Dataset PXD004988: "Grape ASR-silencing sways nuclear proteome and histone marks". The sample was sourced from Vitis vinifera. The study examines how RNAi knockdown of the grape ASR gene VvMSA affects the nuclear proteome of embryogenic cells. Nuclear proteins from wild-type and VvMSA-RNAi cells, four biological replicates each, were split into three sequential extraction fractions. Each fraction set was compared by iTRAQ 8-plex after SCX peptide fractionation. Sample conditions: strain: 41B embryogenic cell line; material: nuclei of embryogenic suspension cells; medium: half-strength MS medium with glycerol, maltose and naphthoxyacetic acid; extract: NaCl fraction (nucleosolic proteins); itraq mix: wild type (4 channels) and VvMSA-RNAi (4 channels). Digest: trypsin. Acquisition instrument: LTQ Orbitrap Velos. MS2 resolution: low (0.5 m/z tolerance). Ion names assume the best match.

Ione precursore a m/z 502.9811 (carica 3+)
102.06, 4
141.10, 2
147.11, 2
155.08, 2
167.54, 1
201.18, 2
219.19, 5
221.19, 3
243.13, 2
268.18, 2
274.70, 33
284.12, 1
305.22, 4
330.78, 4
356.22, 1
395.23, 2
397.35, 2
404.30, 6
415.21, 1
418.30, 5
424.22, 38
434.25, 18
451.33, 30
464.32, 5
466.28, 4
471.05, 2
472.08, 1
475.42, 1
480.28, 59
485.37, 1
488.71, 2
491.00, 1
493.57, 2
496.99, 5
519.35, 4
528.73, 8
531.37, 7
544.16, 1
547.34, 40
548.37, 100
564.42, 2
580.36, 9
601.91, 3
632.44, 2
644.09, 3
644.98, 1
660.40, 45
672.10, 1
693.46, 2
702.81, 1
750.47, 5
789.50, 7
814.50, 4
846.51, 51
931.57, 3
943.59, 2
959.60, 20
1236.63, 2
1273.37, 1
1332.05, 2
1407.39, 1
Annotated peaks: y2 = 548.37 | b6^2 = 480.28 | b5 = 846.51 | b3 = 660.40 | b2 = 547.34 | y5^2 or b5^2 = 424.22 | y2^2 = 274.70 | y1 = 451.33 | b6 = 959.60 | b1 = 434.25 | y2-NH3 = 531.37 | b4 = 789.50 | prec-H2O^3 = 496.99 | a2 = 519.35 | y6-NH3 = 943.59
Call: (itraq8)-ELIEGLPK(itraq8)
Confidence: confident
Precursor error: -4.2 ppm; Explained intensity: 79%; Bonds covered: 7 of 7; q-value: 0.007; Measured neutral mass: 1505.921 Da